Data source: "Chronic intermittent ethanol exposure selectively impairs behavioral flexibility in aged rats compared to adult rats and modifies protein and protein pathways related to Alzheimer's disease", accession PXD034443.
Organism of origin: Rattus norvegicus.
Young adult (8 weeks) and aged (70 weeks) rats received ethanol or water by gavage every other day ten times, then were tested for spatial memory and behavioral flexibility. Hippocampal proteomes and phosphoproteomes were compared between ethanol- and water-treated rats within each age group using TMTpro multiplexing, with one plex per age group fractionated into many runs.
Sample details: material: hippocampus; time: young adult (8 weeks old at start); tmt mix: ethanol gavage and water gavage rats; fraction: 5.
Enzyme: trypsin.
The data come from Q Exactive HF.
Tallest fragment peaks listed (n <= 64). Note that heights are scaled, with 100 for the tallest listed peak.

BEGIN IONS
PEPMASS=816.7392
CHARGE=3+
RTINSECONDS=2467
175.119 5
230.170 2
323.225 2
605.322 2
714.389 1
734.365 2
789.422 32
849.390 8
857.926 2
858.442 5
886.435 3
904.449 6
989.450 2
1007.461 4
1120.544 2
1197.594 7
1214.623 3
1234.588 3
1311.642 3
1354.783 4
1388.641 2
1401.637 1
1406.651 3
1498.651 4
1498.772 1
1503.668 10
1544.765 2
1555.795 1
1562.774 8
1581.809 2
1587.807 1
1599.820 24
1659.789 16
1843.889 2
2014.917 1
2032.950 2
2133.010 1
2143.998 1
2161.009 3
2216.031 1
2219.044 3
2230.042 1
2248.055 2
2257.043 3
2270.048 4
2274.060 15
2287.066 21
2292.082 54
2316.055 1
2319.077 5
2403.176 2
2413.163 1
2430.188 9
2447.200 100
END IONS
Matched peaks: 175.119 is y1 +R, 789.422 is y7, 904.449 is y8 +D, 1214.623 is y11 +PGR, 1498.772 is y14 +GLN, 1599.820 is y15 +T, 857.926 is y16²⁺ +D, 1843.889 is y17 +E, 605.322 is b3 +(tmtpro)-GNE, 734.365 is b4 +E, 849.390 is b5 +D, 1007.461 is b7 +TG, 1120.544 is b8 +L, 1234.588 is b9 +N, 1544.765 is b12 +PGR, 1659.789 is b13 +D, 2032.950 is b17, 2161.009 is b18 +Q, 886.435 is y8-H2O, 1197.594 is y11-NH3, 1311.642 is y12-NH3, 1581.809 is y15-H2O, 989.450 is b7-H2O, 2143.998 is b18-NH3, 2133.010 is a18
Top hit: (tmtpro)-GNEEDTGLNPGRDSATNQIR
Confidence in the match: 0.99
Modified residues: a TMTpro tag on the N-terminus | Molecular formula: C92[13C]7H163N31[15N]2O39 | Calculated monoisotopic mass: 2447.1961 Da | Cleavages seen: 12 of 19 | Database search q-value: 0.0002 | Source protein: Receptor-type tyrosine-protein phosphatase zeta (Ptprz1, Q62656) | Position in protein: 436-455 | Taxon: Rattus norvegicus